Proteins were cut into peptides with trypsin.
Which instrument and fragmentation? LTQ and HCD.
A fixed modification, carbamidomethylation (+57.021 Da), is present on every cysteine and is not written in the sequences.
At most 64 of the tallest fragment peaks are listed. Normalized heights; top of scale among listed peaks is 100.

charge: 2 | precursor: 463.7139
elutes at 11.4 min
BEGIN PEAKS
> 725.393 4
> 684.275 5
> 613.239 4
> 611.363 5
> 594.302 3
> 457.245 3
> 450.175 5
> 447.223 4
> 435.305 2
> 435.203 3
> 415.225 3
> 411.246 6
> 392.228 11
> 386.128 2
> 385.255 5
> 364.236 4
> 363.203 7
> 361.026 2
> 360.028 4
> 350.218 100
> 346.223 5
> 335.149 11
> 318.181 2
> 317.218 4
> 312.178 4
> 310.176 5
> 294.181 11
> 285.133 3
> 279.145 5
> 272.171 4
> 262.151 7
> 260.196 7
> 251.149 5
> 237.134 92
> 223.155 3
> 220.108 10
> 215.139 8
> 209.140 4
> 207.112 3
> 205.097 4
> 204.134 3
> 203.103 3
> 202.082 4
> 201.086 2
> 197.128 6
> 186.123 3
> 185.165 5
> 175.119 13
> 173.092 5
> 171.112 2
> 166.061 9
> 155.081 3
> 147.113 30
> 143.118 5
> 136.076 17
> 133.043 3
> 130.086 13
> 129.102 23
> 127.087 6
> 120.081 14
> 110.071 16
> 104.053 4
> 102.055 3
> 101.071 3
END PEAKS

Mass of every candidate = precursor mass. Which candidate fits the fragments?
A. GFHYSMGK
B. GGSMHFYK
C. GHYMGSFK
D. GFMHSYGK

Candidate B: GGSMHFYK.

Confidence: 99%
Identified fragments:
- 104.053: imm(M)
- 110.071: imm(H)
- 120.081: imm(F)
- 129.102: y1-H2O+
- 130.086: y1-NH3+
- 136.076: imm(Y)
- 147.113: y1+
- 202.082: b3+
- 310.176: y2+
- 435.203: y7++
- 457.245: y3+
- 594.302: y4+